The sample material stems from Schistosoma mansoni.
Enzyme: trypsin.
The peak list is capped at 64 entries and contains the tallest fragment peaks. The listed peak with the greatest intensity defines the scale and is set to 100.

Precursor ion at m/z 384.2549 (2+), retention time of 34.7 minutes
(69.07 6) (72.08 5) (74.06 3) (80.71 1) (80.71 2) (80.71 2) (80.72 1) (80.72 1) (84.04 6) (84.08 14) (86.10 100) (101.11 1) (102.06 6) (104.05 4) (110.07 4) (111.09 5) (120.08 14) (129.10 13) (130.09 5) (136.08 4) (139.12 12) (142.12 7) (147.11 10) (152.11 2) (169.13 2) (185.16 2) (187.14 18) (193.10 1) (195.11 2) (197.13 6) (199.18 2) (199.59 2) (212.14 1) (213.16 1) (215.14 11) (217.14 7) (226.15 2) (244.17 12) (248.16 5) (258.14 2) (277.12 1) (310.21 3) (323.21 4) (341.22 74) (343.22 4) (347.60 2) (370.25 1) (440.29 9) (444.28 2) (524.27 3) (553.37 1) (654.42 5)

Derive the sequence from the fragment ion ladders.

Charge 2+ and m/z 384.2549 put the neutral mass of the precursor at 766.495 Da.

y series, reading in from the C-terminus, initial value water plus a proton (19.018):
y1 147.11: +128.09 = K
y2 244.17: +97.06 = P
y3 341.22: +97.05 = P
y4 440.29: +99.07 = V
y5 553.37: +113.08 = L/I
y6 654.42: +101.05 = T
Gap from the last y ion to MH+: 113.08 = L/I

We match the spectrum to ITIVPPK, calculated mass 766.495 Da. The ladders do not distinguish L from I.

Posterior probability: 99%
Peak identities:
imm(V) 72.08
imm(T) 74.06
imm(K-NH3) 84.08
imm(L/I) 86.10
imm(K) 101.11
y1-H2O 129.10
y1-NH3 130.09
y1 147.11
internal-IV-CO 185.16
a2 187.14
internal-PP 195.11
b2-H2O 197.13
internal-IV 213.16
b2 215.14
y2-H2O 226.15
y2 244.17
b3-H2O 310.21
y3-H2O 323.21
y3 341.22
y4 440.29
y5 553.37
y6 654.42